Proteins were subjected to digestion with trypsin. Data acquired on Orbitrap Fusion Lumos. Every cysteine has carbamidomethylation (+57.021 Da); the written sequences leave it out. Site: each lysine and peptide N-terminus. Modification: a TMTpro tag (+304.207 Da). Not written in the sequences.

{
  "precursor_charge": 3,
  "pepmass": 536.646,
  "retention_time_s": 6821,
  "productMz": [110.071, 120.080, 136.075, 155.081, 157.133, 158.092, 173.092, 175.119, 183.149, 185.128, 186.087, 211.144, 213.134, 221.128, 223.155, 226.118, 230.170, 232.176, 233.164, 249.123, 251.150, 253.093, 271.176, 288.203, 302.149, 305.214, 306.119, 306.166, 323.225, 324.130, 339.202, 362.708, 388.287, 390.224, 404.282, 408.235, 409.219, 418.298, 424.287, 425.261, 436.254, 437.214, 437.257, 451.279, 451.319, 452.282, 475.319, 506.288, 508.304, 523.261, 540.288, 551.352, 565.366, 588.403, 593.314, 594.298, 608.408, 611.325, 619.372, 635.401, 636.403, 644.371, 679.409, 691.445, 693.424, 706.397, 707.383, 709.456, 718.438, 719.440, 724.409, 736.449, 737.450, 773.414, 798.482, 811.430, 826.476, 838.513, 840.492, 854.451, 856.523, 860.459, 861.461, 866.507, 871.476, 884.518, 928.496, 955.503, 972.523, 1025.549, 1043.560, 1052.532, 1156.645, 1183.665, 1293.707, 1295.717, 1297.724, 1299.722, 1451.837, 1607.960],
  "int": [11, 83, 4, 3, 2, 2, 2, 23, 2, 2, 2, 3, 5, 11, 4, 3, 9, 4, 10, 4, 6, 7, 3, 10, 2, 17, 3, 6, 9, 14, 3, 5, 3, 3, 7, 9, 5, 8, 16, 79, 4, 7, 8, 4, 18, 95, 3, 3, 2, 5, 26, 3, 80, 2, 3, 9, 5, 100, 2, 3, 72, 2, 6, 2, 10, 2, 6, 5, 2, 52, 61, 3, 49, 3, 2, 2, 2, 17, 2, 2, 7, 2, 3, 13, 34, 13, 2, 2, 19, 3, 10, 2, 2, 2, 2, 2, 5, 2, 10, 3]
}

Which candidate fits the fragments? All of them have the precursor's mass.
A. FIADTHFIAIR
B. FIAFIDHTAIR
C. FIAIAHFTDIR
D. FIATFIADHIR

Pick D, FIATFIADHIR. Matching b and y ions: 8 for A, 8 for B, 8 for C and 19 for D.

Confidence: almost certain
Labelled peaks: immonium H 110.071, immonium F 120.080, internal AT-18 155.081, internal IA-28 157.133, y1-17 158.092, internal AT 173.092, y1 175.119, internal IA 185.128, y3^2+ 213.134, internal TF-28 221.128, internal HI-28 223.155, internal TF 249.123, internal HI 251.150, internal DH 253.093, y2-17 271.176, y2 288.203, intact tag 305.214, y5^2+ 306.166, internal ADH 324.130, y6^2+ 362.708, y3-17 408.235, a1 424.287, y3 425.261, internal IADH 437.214, b1 452.282, y4-17 523.261, y4 540.288, b2 565.366, y5-18 593.314, y5-17 594.298, a3 608.408, y5 611.325, b3 636.403, y6-18 706.397, y6-17 707.383, a4 709.456, b4-18 719.440, y6 724.409, b4 737.450, y7-17 854.451, a5 856.523, b5-18 866.507, y7 871.476, b5 884.518, y8-17 955.503, y8 972.523, y9-18 1025.549, y9 1043.560, y10 1156.645, b8 1183.665